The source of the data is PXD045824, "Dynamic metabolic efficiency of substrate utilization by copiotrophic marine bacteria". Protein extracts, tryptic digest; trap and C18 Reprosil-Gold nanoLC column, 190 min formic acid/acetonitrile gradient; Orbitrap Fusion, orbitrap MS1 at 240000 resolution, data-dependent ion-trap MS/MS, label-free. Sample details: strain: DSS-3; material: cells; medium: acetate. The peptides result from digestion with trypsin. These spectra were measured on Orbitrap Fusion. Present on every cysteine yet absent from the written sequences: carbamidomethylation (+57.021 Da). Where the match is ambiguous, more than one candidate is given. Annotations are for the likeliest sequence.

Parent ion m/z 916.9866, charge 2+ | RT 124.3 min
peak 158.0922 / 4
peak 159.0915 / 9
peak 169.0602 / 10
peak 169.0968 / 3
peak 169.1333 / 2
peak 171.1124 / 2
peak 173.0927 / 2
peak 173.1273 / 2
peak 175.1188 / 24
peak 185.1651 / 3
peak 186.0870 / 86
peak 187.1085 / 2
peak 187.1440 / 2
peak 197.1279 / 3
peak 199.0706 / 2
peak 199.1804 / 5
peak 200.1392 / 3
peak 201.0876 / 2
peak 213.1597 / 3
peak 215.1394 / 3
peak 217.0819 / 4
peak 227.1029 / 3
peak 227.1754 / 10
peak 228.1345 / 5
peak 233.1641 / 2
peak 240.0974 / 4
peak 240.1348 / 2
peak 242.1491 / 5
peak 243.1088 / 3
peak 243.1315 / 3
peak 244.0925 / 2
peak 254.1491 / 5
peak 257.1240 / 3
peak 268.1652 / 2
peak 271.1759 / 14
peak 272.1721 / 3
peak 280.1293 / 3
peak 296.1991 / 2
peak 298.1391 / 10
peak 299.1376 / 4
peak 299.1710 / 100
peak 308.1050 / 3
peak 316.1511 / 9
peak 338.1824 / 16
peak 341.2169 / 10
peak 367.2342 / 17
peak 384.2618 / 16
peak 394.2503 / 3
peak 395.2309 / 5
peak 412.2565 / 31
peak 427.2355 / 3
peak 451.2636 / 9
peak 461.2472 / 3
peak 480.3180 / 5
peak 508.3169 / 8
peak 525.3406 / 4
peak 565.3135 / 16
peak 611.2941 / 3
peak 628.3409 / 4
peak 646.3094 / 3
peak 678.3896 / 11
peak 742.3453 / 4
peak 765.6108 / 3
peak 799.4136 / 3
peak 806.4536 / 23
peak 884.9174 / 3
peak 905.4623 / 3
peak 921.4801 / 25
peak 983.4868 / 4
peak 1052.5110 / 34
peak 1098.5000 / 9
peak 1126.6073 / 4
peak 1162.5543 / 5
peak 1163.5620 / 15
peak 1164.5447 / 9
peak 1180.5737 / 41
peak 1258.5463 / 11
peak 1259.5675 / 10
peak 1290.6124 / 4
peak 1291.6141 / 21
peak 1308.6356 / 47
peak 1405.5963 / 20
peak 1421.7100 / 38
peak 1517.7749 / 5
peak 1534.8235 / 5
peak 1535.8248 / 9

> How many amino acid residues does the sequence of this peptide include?
A total of 15 residues.

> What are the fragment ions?
299.1710 b3, 186.0870 b2, 1308.6356 y10, 1180.5737 y9, 1421.7100 y11, 1052.5110 y8, 412.2565 b4, 921.4801 y7, 175.1188 y1, 806.4536 y6, 1291.6141 y10-NH3, 384.2618 a4, 565.3135 y4, 338.1824 y2, 1163.5620 y9-NH3, 271.1759 a3, 678.3896 y5, 227.1754 internal LL, 341.2169 internal NLL, 169.0602 b2-NH3, 451.2636 y3, 1535.8248 y12 isotope, 508.3169 b5-NH3, 199.1804 internal LL-CO, 1162.5543 y9-H2O, 395.2309 b4-NH3, 1534.8235 y12, 228.1345 internal NL, 242.1491 internal LQ, 1517.7749 y12-NH3, 525.3406 b5, 158.0922 a2, 1290.6124 y10-H2O, 257.1240 internal QQ, 646.3094 y10-NH3++, 461.2472 y7++, 200.1392 internal NL-CO, 394.2503 b4-H2O, 244.0925 internal DQ

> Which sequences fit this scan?
ANLLLQQMDQLNLYR
Estimated probability: 0.99
Also possible: none in contention
Probable co-eluting peptide: ESVIFCDQIMTMGFR (2+, m/z 917.42): 217.0819 b2, 316.1511 b3, 611.2941 y5, 1098.5000 y9, 1405.5963 y11